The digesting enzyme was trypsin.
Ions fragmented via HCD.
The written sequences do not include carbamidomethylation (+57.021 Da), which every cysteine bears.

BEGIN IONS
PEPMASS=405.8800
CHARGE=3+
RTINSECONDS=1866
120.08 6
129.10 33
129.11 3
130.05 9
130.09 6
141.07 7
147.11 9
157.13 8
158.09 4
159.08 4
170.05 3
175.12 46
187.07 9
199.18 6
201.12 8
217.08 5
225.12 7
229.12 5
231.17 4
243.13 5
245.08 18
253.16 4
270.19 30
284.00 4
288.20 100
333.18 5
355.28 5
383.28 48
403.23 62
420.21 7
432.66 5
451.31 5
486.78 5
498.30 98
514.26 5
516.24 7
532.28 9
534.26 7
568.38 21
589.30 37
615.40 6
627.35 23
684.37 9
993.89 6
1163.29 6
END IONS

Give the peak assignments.
288.20 -> y2; 498.30 -> b4; 403.23 -> y3; 383.28 -> b3; 175.12 -> y1; 589.30 -> y5; 270.19 -> b2; 627.35 -> b5; 245.08 -> internal DQ(deam); 684.37 -> b6; 187.07 -> internal Q(deam)G; 532.28 -> y4; 201.12 -> internal LD-CO; 514.26 -> y4-H2O; 355.28 -> a3; 229.12 -> internal LD; 217.08 -> internal DQ(deam)-CO; 158.09 -> y1-NH3; 253.16 -> b2-NH3; 159.08 -> internal Q(deam)G-CO

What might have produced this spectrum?
#1 RLLDQ(deam)GEDLR [very likely]

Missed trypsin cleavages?
It contains 1, located after R1.